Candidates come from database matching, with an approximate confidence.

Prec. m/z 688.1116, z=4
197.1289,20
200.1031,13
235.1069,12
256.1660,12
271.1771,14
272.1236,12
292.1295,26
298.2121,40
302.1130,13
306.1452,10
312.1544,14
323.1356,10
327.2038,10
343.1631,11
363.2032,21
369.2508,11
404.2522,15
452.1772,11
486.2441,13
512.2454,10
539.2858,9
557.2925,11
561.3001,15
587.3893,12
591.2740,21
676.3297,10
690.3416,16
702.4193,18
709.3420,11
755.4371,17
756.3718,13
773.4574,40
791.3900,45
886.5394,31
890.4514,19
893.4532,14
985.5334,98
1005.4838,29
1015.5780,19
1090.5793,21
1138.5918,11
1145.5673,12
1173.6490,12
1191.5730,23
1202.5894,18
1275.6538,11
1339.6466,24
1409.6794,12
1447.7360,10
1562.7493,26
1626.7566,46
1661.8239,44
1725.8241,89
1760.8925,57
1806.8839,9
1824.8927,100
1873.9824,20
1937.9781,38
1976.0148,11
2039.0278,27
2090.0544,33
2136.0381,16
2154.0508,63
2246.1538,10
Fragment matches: {"y(4)": 404.2522, "y(10)": 1145.5673, "y(11) +G": 1202.5894, "y(12) +H": 1339.6466, "y(14)(2+) +TA": 756.3718, "y(15) +D": 1626.7566, "y(16) +V": 1725.8241, "y(17) +V": 1824.8927, "y(18) +L": 1937.9781, "y(19) +T": 2039.0278, "y(20) +D": 2154.0508, "b(3) +ALL": 298.2121, "b(4) +A": 369.2508, "y(11)-64": 1138.5918, "y(12)-64": 1275.6538, "y(14)-64": 1447.7360, "y(15)-64": 1562.7493, "y(16)-64": 1661.8239, "y(17)-64": 1760.8925, "y(17)-18": 1806.8839, "y(18)-64": 1873.9824, "y(20)-64": 2090.0544, "y(20)-18": 2136.0381, "y(22)-64": 2246.1538, "AAG internal": 200.1031, "LAA internal": 256.1660, "GVD internal": 272.1236, "AGVD internal": 343.1631}
Sequence: ALLAAGVDTLVVDTAHGHQESM[Oxidation]ISAVK - confident
Modified residues: oxidation on M22; Elemental formula: C118H197N33O40S; Precursor mass error: +2.1 ppm; Intensity explained: 53%; Bonds covered: 13 of 26; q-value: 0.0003; Source protein: GMP reductase (guaB3, A0ABY3ZAC7); Location: 233-259; Precursor neutral mass: 2748.417 Da; Order taken from the database: A1-L3, A5-V7, T14-A15, H18-I23, S24-K27

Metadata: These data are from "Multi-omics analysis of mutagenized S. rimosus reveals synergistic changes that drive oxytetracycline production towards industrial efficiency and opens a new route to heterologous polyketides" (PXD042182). Origin (species): Streptomyces rimosus subsp. rimosus. Sample conditions: material: cells. Enzyme used for proteolysis: trypsin. Which instrument? Q Exactive HF. Multiply charged fragments may be listed at their singly charged m/z, since the data were charge-deconvoluted.